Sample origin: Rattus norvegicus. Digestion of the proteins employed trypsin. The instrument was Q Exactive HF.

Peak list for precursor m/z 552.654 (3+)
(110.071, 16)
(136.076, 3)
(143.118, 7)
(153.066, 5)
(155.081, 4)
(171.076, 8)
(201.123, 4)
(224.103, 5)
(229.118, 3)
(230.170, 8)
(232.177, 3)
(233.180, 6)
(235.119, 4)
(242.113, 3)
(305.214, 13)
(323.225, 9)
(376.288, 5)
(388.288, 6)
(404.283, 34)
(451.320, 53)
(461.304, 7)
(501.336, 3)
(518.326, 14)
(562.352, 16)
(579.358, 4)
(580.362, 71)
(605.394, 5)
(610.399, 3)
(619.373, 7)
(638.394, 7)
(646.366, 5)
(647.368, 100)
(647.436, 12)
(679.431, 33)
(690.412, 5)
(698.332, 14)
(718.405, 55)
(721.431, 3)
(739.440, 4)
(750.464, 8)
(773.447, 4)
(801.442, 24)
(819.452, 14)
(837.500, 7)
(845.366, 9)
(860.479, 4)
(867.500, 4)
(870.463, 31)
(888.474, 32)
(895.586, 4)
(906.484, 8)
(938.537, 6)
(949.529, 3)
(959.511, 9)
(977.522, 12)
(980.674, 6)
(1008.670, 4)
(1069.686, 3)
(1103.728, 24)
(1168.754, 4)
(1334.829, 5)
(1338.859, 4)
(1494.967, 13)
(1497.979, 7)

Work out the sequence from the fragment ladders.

The neutral mass calculated from the precursor m/z 552.654 and charge 3+ is 1654.940 Da.

y series | from C-terminus | start H2O + H+ (19.018):
y1 451.320: +432.302 = K(+304.21)
y2 580.362: +129.042 = E
y3 679.431: +99.069 = V
y4 750.464: +71.033 = A
y5 837.500: +87.036 = S
What remains between the final y ion and the whole peptide (MH+)? 818.45 = an unread stretch

b ladder, starting at 1.007 for a proton, read from the N-terminus:
b1 404.283: +403.276 = V with the terminal +304.21
b2 461.304: +57.021 = G
b3 518.326: +57.022 = G
b4 647.368: +129.042 = E
b5 718.405: +71.037 = A
b6 819.452: +101.047 = T
b7 906.484: +87.032 = S
b8 977.522: +71.038 = A
From the last b ion to the whole peptide (MH+, less water): 660.41 = an unread stretch

Calculated mass 1654.939 Da; matched peptide (+304.21)-VGGEATSAVEK(+304.21).

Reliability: 0.99
Peak assignments:
mz,ion
451.320,y1+
580.362,y2+
679.431,y3+
750.464,y4+
837.500,y5+
404.283,b1+
461.304,b2+
518.326,b3+
647.368,b4+
718.405,b5+
819.452,b6+
906.484,b7+
977.522,b8+
562.352,y2-H2O+
801.442,b6-H2O+
888.474,b7-H2O+
959.511,b8-H2O+
376.288,a1+
619.373,a4+
690.412,a5+
949.529,a8+
201.123,int. VE-CO
229.118,int. VE
305.214,cleaved tag